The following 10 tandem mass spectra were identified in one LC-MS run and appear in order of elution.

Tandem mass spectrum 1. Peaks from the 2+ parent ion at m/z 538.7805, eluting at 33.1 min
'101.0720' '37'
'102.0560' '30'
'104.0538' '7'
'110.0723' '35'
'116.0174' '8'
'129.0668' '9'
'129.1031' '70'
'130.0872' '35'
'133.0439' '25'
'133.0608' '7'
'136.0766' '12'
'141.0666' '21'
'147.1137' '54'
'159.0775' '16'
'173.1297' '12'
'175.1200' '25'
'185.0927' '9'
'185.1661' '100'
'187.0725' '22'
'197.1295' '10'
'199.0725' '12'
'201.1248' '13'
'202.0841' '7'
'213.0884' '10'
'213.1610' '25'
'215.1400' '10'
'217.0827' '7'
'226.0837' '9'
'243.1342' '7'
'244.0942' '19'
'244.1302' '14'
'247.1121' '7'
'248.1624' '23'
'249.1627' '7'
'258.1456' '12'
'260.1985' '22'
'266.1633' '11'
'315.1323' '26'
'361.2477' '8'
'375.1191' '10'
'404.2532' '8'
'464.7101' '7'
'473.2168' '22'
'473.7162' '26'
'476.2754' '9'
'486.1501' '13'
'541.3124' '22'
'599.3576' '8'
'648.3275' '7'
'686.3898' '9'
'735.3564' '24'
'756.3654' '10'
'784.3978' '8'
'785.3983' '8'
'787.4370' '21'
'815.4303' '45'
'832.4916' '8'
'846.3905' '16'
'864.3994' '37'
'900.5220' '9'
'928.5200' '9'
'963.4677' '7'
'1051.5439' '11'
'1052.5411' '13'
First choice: LVESGDDITK
Est. probability: 0.99
Share of listed intensity explained: 39%; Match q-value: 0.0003; Source protein: Nucleoporin NSP1 (NSP1, A0A1D8PGV7); Protein positions: 500-509; Species: Candida albicans; Measured neutral mass: 1075.546 Da
Peaks accounted for: 147.1137 [y1] | 248.1624 [y2] | 361.2477 [y3] | 476.2754 [y4] | 648.3275 [y6] | 735.3564 [y7] | 864.3994 [y8] | 963.4677 [y9] | 213.1610 [b2] | 129.1031 [y1-H2O] | 130.0872 [y1-NH3] | 846.3905 [y8-H2O] | 185.1661 [a2] | 375.1191 [internal SGDD] | 102.0560 [E immonium]
Another precursor seems to contribute: RIETVSELK, charge 2, m/z 537.81; its peaks: 260.1985 [y2] | 599.3576 [b5] | 686.3898 [b6] | 815.4303 [b7] | 928.5200 [b8]

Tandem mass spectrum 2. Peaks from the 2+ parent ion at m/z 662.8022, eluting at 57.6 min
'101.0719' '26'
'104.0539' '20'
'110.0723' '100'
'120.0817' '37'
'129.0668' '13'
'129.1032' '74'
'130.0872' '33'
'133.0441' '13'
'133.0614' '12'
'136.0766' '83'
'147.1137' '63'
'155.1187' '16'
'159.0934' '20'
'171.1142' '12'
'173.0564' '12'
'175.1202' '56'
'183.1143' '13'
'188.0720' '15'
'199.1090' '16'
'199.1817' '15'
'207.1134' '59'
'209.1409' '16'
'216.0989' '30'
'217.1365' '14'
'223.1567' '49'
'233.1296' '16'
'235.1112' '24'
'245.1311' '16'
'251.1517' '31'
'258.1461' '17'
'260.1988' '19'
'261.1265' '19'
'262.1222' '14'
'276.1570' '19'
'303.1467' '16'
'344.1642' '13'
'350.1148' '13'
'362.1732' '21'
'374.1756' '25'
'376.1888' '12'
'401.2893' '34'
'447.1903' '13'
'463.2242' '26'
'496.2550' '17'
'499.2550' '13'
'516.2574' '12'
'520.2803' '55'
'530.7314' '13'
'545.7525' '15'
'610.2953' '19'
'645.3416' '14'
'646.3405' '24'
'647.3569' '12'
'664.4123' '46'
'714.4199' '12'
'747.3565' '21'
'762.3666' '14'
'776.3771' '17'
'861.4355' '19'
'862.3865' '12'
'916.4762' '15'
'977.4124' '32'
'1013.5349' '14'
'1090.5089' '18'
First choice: SFIDDHNFSSR
Est. probability: 0.99
Share of listed intensity explained: 30%; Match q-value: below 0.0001; Source protein: Aspartate--tRNA ligase (CAALFM_C104030WA, A0A1D8PD81); Protein positions: 407-417; Species: Candida albicans; Measured neutral mass: 1323.590 Da
Peaks accounted for: 175.1202 [y1] | 496.2550 [y4] | 610.2953 [y5] | 747.3565 [y6] | 374.1756 [y6 2+] | 862.3865 [y7] | 977.4124 [y8] | 1090.5089 [y9] | 545.7525 [y9 2+] | 235.1112 [b2] | 463.2242 [b4] | 207.1134 [a2] | 376.1888 [internal FID] | 110.0723 [H immonium] | 120.0817 [F immonium]

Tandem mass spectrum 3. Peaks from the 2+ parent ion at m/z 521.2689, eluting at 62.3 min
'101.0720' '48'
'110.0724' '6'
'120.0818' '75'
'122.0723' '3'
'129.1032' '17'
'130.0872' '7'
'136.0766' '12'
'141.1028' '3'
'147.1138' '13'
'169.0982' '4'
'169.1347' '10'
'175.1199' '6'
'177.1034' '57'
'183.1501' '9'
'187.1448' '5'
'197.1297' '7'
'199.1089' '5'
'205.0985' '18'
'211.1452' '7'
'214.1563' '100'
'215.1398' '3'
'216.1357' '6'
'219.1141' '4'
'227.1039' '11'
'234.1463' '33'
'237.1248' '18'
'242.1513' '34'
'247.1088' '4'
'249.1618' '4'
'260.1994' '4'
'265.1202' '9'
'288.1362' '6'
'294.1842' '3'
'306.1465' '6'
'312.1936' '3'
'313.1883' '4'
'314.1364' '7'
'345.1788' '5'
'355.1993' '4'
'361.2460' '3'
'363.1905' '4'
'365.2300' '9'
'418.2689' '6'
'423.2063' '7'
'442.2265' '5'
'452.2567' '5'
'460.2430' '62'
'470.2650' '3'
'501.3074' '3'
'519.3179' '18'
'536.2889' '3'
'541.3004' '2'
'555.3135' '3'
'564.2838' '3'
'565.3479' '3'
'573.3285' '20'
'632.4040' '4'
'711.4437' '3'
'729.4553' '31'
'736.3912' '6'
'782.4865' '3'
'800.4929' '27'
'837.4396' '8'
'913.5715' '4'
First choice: GFTYLPESK
Est. probability: 0.99
Share of listed intensity explained: 52%; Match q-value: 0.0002; Source protein: Metalloaminopeptidase (LAP41, A0A1D8PJE0); Protein positions: 83-91; Species: Candida albicans; Measured neutral mass: 1040.523 Da
Peaks accounted for: 147.1138 [y1] | 234.1463 [y2] | 363.1905 [y3] | 460.2430 [y4] | 573.3285 [y5] | 736.3912 [y6] | 837.4396 [y7] | 205.0985 [b2] | 306.1465 [b3] | 129.1032 [y1-H2O] | 130.0872 [y1-NH3] | 216.1357 [y2-H2O] | 345.1788 [y3-H2O] | 555.3135 [y5-H2O] | 288.1362 [b3-H2O] | 564.2838 [b5-H2O] | 177.1034 [a2] | 183.1501 [internal LP-CO] | 199.1089 [internal PE-CO] | 211.1452 [internal LP] | 227.1039 [internal PE] | 237.1248 [internal TY-CO] | 247.1088 [internal TY-H2O] | 265.1202 [internal TY] | 314.1364 [internal PES] | 120.0818 [F immonium] | 136.0766 [Y immonium]

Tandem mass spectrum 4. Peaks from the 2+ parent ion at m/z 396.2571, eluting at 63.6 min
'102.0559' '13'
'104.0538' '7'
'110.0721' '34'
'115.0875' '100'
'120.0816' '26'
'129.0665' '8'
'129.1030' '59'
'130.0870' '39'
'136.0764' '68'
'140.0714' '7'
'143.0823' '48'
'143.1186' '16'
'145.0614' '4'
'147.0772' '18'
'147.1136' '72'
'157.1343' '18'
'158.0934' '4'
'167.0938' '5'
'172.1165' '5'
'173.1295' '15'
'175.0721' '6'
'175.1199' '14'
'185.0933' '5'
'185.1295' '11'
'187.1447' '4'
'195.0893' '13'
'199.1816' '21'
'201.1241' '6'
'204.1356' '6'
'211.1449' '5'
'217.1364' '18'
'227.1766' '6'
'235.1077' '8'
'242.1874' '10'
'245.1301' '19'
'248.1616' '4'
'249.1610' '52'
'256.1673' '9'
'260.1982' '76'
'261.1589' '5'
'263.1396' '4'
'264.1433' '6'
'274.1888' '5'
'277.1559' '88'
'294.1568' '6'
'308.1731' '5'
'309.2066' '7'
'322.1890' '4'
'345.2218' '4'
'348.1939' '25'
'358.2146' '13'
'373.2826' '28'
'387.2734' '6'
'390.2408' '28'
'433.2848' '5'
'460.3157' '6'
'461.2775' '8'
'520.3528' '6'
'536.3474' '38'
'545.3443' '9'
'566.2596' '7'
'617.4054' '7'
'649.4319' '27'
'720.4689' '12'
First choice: AALYIIK
Est. probability: 0.99
Share of listed intensity explained: 69%; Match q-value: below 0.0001; Source protein: Cysteine synthase 1 (CAALFM_C704210CA, A0A1D8PRJ1); Protein positions: 71-77; Species: Candida albicans; Measured neutral mass: 790.500 Da
Peaks accounted for: 147.1136 [y1] | 260.1982 [y2] | 373.2826 [y3] | 536.3474 [y4] | 649.4319 [y5] | 720.4689 [y6] | 143.0823 [b2] | 256.1673 [b3] | 129.1030 [y1-H2O] | 130.0870 [y1-NH3] | 242.1874 [y2-H2O] | 115.0875 [a2] | 157.1343 [internal AL-CO] | 185.1295 [internal AL] | 199.1816 [internal II-CO] | 227.1766 [internal II] | 249.1610 [internal LY-CO] | 277.1559 [internal LY] | 348.1939 [internal ALY] | 390.2408 [internal LYI] | 461.2775 [internal ALYI] | 136.0764 [Y immonium]

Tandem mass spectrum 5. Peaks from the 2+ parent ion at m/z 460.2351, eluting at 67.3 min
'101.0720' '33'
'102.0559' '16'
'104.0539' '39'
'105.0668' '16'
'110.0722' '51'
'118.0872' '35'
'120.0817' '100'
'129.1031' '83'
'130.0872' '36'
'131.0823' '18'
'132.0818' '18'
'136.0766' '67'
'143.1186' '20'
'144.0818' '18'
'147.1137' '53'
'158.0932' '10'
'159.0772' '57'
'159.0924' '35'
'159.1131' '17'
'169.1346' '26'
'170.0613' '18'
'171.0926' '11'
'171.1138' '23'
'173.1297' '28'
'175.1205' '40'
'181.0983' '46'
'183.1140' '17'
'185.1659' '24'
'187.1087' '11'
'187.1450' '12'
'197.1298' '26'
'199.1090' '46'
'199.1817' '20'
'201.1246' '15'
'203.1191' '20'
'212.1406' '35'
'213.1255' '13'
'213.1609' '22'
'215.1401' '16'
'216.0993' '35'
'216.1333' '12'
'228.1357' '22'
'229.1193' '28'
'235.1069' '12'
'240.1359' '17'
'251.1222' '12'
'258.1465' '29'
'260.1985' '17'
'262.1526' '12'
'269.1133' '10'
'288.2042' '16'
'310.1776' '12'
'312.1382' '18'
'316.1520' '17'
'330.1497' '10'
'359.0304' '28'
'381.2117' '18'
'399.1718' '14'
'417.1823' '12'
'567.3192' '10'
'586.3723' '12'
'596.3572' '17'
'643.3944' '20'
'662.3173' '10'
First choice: TGVPTMSQV
Est. probability: 0.90
Share of listed intensity explained: 19%; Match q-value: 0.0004; Source protein: Non-classical export protein 102 (NCE102, Q5ANE3); Protein positions: 162-170; Species: Candida albicans; Measured neutral mass: 918.456 Da
Peaks accounted for: 118.0872 [y1] | 662.3173 [y6] | 159.0772 [b2] | 258.1465 [b3] | 228.1357 [y2-H2O] | 229.1193 [y2-NH3] | 316.1520 [y3-NH3] | 240.1359 [b3-H2O] | 131.0823 [a2] | 101.0720 [Q immonium] | 104.0539 [M immonium]

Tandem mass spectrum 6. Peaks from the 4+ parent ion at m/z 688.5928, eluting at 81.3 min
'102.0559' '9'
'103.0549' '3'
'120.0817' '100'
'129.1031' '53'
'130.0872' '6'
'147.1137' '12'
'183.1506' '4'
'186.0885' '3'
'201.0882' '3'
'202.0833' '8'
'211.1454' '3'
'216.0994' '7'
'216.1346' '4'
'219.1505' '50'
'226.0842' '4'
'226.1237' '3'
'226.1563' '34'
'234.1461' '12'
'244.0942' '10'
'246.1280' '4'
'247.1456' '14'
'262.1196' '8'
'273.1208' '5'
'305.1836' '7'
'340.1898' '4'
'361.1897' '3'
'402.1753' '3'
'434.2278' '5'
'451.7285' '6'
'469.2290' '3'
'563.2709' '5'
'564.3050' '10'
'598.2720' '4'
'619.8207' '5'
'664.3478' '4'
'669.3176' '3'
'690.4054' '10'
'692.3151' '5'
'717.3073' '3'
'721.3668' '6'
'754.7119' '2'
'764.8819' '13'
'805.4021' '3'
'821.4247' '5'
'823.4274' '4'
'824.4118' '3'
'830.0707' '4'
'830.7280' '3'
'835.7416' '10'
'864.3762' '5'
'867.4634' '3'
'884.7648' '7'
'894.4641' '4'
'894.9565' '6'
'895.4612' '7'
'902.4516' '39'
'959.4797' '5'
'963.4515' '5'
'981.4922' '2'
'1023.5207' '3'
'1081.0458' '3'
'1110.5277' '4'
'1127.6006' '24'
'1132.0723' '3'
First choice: VFNETDKEFLSNAEPKPIEEEASK
Est. probability: 0.99
Share of listed intensity explained: 90%; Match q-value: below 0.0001; Source protein: ATP synthase subunit gamma (ATP3, A0A1D8PRY3); Protein positions: 63-86; Species: Candida albicans; Measured neutral mass: 2750.342 Da
Peaks accounted for: 147.1137 [y1] | 234.1461 [y2] | 305.1836 [y3] | 434.2278 [y4] | 563.2709 [y5] | 692.3151 [y6] | 805.4021 [y7] | 902.4516 [y8] | 451.7285 [y8 2+] | 1127.6006 [y10] | 564.3050 [y10 2+] | 664.3478 [y12 2+] | 721.3668 [y13 2+] | 764.8819 [y14 2+] | 821.4247 [y15 2+] | 894.9565 [y16 2+] | 959.4797 [y17 2+] | 1023.5207 [y18 2+] | 1081.0458 [y19 2+] | 754.7119 [y20 3+] | 835.7416 [y22 3+] | 884.7648 [y23 3+] | 247.1456 [b2] | 361.1897 [b3] | 963.4515 [b8] | 1110.5277 [b9] | 129.1031 [y1-H2O] | 130.0872 [y1-NH3] | 216.1346 [y2-H2O] | 619.8207 [y11-H2O 2+] | 219.1505 [a2] | 183.1506 [internal PI-CO] | 186.0885 [internal NA] | 201.0882 [internal AE] | 202.0833 [internal SN] | 211.1454 [internal PI] | 216.0994 [internal NE-CO] | 226.0842 [internal NE-H2O] | 226.1563 [internal PK] | 244.0942 [internal NE] | 262.1196 [internal FN] | 273.1208 [internal SNA] | 340.1898 [internal PIE] | 469.2290 [internal PIEE] | 598.2720 [internal PIEEE] | 669.3176 [internal PIEEEA] | 102.0559 [E immonium] | 120.0817 [F immonium] | 895.4612 [y16 2+ isotope]

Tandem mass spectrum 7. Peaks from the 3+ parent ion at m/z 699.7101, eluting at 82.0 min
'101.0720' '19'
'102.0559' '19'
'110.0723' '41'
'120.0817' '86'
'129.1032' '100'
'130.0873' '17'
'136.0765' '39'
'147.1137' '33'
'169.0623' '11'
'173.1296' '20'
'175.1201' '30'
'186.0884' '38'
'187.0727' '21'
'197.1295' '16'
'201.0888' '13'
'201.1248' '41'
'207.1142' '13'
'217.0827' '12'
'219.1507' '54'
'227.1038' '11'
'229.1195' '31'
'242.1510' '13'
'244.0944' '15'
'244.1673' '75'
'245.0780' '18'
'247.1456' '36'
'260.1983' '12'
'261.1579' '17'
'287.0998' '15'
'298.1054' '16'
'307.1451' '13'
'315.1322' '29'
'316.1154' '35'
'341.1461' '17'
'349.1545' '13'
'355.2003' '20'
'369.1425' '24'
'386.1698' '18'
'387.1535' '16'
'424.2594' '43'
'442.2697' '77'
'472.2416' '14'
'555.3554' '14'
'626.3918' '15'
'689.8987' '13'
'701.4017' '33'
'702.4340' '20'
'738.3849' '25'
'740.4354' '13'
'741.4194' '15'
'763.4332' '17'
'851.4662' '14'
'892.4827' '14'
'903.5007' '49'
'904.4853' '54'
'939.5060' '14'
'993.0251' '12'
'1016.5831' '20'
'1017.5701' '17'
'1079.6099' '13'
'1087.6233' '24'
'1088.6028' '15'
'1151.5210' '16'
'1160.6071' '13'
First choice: IDTNQFSVITHDRPLVGGK
Est. probability: 0.90
Share of listed intensity explained: 26%; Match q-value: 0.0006; Source protein: Endoplasmic reticulum-Golgi intermediate compartment protein (ERV46, Q59X92); Protein positions: 320-338; Species: Candida albicans; Measured neutral mass: 2096.108 Da
Peaks accounted for: 147.1137 [y1] | 261.1579 [y3] | 1079.6099 [y10] | 689.8987 [y13 2+] | 763.4332 [y14 2+] | 229.1195 [b2] | 129.1032 [y1-H2O] | 130.0873 [y1-NH3] | 201.1248 [a2] | 101.0720 [Q immonium] | 110.0723 [H immonium] | 120.0817 [F immonium]

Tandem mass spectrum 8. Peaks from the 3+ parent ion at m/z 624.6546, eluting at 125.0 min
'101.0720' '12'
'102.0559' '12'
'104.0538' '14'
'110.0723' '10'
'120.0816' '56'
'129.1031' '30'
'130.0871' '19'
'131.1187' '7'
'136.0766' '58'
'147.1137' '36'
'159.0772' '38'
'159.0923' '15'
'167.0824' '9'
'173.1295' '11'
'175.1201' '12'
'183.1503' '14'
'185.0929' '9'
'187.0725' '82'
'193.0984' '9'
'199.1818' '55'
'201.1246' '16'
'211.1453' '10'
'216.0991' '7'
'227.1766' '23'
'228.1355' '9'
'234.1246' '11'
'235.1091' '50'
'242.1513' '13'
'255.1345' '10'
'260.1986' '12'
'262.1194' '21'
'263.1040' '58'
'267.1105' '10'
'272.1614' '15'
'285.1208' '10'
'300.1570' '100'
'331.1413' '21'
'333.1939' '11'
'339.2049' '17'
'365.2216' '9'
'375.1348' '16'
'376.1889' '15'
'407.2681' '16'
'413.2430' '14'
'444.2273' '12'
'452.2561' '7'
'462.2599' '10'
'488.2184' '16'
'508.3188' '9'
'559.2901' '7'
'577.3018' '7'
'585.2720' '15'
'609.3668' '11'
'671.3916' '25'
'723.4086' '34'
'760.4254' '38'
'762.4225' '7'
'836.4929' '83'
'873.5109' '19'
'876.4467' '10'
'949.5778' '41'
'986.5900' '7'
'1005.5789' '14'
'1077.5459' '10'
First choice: MQDLPPIGGYEPIQWK
Est. probability: 0.90
Share of listed intensity explained: 22%; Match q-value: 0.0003; Source protein: NADH dehydrogenase [ubiquinone] 1 alpha subcomplex subunit 13 (CAALFM_C108080CA, A0A1D8PE69); Protein positions: 1-16; Species: Candida albicans; Measured neutral mass: 1870.942 Da
Peaks accounted for: 147.1137 [y1] | 333.1939 [y2] | 671.3916 [y5] | 1077.5459 [y9] | 375.1348 [b3] | 488.2184 [b4] | 585.2720 [b5] | 129.1031 [y1-H2O] | 130.0871 [y1-NH3] | 444.2273 [y3-NH3] | 101.0720 [Q immonium] | 102.0559 [E immonium] | 104.0538 [M immonium] | 136.0766 [Y immonium] | 159.0923 [W immonium]
Another precursor seems to contribute: DALILNTTFLK, charge 2, m/z 624.87; its peaks: 187.0725 [b2] | 260.1986 [y2] | 300.1570 [b3] | 407.2681 [y3] | 413.2430 [b4] | 508.3188 [y4] | 609.3668 [y5] | 723.4086 [y6] | 836.4929 [y7] | 949.5778 [y8]

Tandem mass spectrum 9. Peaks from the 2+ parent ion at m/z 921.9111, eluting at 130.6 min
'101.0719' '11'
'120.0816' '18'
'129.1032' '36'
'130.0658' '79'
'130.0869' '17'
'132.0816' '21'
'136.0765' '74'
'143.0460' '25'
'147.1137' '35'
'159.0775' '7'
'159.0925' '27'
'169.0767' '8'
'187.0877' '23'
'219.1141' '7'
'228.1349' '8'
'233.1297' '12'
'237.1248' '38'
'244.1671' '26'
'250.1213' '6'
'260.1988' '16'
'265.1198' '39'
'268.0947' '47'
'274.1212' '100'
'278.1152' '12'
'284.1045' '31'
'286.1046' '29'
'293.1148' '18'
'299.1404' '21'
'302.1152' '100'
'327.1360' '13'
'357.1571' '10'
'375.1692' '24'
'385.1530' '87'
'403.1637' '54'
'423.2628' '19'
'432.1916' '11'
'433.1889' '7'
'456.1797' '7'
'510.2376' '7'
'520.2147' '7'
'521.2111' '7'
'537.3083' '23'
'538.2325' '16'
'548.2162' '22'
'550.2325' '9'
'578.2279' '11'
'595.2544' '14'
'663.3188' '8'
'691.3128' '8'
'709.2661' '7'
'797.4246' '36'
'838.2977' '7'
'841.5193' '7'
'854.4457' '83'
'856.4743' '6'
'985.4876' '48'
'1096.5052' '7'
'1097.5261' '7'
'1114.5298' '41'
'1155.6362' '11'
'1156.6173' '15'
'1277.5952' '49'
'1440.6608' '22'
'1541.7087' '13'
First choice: DWTYYEMGPYNYIK
Est. probability: 0.99
Share of listed intensity explained: 71%; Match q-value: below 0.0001; Source protein: Long-chain fatty acid-CoA ligase (FAA4, A0A1D8PU56); Protein positions: 86-99; Species: Candida albicans; Measured neutral mass: 1841.808 Da
Peaks accounted for: 147.1137 [y1] | 260.1988 [y2] | 423.2628 [y3] | 537.3083 [y4] | 797.4246 [y6] | 854.4457 [y7] | 985.4876 [y8] | 1114.5298 [y9] | 1277.5952 [y10] | 1440.6608 [y11] | 1541.7087 [y12] | 302.1152 [b2] | 403.1637 [b3] | 129.1032 [y1-H2O] | 130.0869 [y1-NH3] | 284.1045 [b2-H2O] | 385.1530 [b3-H2O] | 548.2162 [b4-H2O] | 274.1212 [a2] | 375.1692 [a3] | 237.1248 [internal TY-CO] | 250.1213 [internal YN-CO] | 265.1198 [internal TY] | 278.1152 [internal YN] | 293.1148 [internal YE] | 299.1404 [internal YY-CO] | 327.1360 [internal YY] | 432.1916 [internal GPYN] | 456.1797 [internal YYE] | 538.2325 [internal PYNY] | 136.0765 [Y immonium] | 159.0925 [W immonium]

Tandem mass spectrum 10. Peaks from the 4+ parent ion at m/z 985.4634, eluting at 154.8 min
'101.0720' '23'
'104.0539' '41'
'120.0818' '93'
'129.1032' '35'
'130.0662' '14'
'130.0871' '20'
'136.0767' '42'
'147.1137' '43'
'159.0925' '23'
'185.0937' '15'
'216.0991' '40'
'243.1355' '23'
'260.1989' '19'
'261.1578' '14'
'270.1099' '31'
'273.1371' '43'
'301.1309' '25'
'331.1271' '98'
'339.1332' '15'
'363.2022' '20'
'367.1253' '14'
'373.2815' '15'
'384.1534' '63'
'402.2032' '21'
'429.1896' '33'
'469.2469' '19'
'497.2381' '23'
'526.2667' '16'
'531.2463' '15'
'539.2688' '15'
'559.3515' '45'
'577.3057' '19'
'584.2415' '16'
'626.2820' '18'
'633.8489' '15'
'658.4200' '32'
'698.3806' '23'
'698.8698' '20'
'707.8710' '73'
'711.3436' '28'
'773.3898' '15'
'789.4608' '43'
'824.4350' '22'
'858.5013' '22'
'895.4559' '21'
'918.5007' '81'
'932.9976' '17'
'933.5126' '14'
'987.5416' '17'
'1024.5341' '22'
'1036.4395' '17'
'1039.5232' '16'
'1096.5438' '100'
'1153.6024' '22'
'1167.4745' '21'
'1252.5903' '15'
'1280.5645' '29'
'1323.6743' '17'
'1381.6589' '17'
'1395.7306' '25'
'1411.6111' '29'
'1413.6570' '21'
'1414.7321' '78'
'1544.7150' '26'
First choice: TNDVTTTFSFPEGEGVDHSQMIMPGDNIEMVGELIK
Est. probability: 0.90
Share of listed intensity explained: 53%; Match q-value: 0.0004; Source protein: Elongation factor Tu (TUF1, Q5ABC3); Protein positions: 362-397; Species: Candida albicans; Measured neutral mass: 3937.824 Da
Peaks accounted for: 147.1137 [y1] | 260.1989 [y2] | 373.2815 [y3] | 559.3515 [y5] | 658.4200 [y6] | 789.4608 [y7] | 918.5007 [y8] | 1414.7321 [y13] | 707.8710 [y13 2+] | 773.3898 [y14 2+] | 895.4559 [y16 2+] | 216.0991 [b2] | 331.1271 [b3] | 531.2463 [b5] | 129.1032 [y1-H2O] | 130.0871 [y1-NH3] | 698.8698 [y13-H2O 2+] | 243.1355 [internal IE] | 270.1099 [internal PGD] | 384.1534 [internal PGDN] | 497.2381 [internal PGDNI] | 626.2820 [internal PGDNIE] | 101.0720 [Q immonium] | 104.0539 [M immonium] | 120.0818 [F immonium]

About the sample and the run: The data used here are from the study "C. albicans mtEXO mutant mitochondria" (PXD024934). Sample species: Candida albicans. Sample conditions: material: isolated mitochondria; extract: FASP trypsin digest. The peptides come from proteins digested with trypsin. Which instrument and fragmentation? LTQ Orbitrap Elite and HCD.